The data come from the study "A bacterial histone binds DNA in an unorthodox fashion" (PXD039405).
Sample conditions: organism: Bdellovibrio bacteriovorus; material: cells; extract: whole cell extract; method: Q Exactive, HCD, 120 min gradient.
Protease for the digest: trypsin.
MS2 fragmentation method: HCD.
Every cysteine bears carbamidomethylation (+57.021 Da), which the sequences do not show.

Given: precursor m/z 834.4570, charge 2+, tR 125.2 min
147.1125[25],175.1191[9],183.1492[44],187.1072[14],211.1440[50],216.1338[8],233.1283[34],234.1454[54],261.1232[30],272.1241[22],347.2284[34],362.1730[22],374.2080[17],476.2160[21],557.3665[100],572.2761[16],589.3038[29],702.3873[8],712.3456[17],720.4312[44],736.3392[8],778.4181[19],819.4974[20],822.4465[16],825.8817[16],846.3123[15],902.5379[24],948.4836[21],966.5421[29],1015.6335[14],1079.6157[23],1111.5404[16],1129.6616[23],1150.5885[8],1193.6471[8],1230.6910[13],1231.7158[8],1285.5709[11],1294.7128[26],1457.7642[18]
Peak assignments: 147.1125 y1 +K; 234.1454 y2 +S; 347.2284 y3 +L; 557.3665 y5 +PL; 720.4312 y6 +Y; 819.4974 y7 +V; 966.5421 y8 +M[+15.9949]; 1079.6157 y9 +I; 1193.6471 y10 +N; 1294.7128 y11 +T; 1457.7642 y12 +Y; 211.1440 b2 +LP; 374.2080 b3 +Y; 589.3038 b5 +TN; 702.3873 b6 +I; 948.4836 b8 +M[+15.9949]V; 1111.5404 b9 +Y; 216.1338 y2-H2O; 902.5379 y8-CH4SO; 1129.6616 y10-CH4SO; 572.2761 b5-NH3; 183.1492 a2; 233.1283 int PY-CO; 261.1232 int PY; 362.1730 int PYT; 476.2160 int PYTN
Candidates:
#1 LPYTNIM[+15.9949]VYPLLSK (very high, 99%)
Modified residues: oxidation on M7; Molecular formula: C79H126N16O21S; Intensity explained: 80%; Stretches of unproven order: L1-P2, P10-L11